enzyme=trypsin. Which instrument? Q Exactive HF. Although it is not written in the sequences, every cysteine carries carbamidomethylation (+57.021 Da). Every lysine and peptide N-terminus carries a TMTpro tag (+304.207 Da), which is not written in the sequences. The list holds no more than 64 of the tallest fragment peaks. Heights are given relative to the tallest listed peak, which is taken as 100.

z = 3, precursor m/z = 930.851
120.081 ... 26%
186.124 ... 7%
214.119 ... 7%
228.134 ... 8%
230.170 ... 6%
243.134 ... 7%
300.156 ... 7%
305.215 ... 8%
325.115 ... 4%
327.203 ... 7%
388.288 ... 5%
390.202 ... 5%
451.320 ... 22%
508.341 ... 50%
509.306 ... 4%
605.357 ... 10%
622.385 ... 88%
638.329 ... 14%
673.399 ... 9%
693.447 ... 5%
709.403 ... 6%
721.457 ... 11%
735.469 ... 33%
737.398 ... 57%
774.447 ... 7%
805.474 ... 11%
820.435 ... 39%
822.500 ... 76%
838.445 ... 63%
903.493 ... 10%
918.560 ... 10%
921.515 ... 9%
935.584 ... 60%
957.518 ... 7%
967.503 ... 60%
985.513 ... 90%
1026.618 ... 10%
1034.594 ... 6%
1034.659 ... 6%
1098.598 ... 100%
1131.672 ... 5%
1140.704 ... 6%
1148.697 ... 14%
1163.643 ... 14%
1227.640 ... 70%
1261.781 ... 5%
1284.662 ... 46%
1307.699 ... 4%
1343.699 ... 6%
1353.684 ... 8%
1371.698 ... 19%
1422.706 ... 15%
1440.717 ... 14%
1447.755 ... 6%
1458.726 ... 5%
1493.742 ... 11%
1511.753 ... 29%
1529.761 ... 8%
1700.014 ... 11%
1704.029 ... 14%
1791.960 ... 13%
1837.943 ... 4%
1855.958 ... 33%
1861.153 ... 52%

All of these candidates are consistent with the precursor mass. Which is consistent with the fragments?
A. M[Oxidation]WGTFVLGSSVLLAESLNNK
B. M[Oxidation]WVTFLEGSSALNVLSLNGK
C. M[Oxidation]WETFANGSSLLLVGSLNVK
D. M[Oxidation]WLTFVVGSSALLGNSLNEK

Candidate B. Matched b and y fragment ions: 2 for A, 20 for B, 2 for C and 3 for D.

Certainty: 0.98
Peak assignments: 451.320 = y1 +K, 508.341 = y2 +G, 622.385 = y3 +N, 735.469 = y4 +L, 822.500 = y5 +S, 935.584 = y6 +L, 1034.659 = y7 +V, 1148.697 = y8 +N, 1261.781 = y9 +L, 638.329 = b2 +M[Oxidation]W, 737.398 = b3 +V, 838.445 = b4 +T, 985.513 = b5 +F, 1098.598 = b6 +L, 1227.640 = b7 +E, 1284.662 = b8 +G, 1371.698 = b9 +S, 1458.726 = b10 +S, 1529.761 = b11 +A, 1855.958 = b14 +LNV, 605.357 = y3-NH3, 805.474 = y5-NH3, 918.560 = y6-NH3, 1131.672 = y8-NH3, 673.399 = b3-CH4SO, 774.447 = b4-CH4SO, 820.435 = b4-H2O, 921.515 = b5-CH4SO, 967.503 = b5-H2O, 1034.594 = b6-CH4SO, 1163.643 = b7-CH4SO, 1307.699 = b9-CH4SO, 1353.684 = b9-H2O, 1440.717 = b10-H2O, 1511.753 = b11-H2O, 1791.960 = b14-CH4SO, 1837.943 = b14-H2O, 709.403 = a3, 957.518 = a5, 1343.699 = a9, 186.124 = int NV-CO, 214.119 = int NV, 228.134 = int LN, 243.134 = int LE, 300.156 = int LEG, 327.203 = int LNV, 390.202 = int FLE, 120.081 = immonium F, 305.215 = whole tag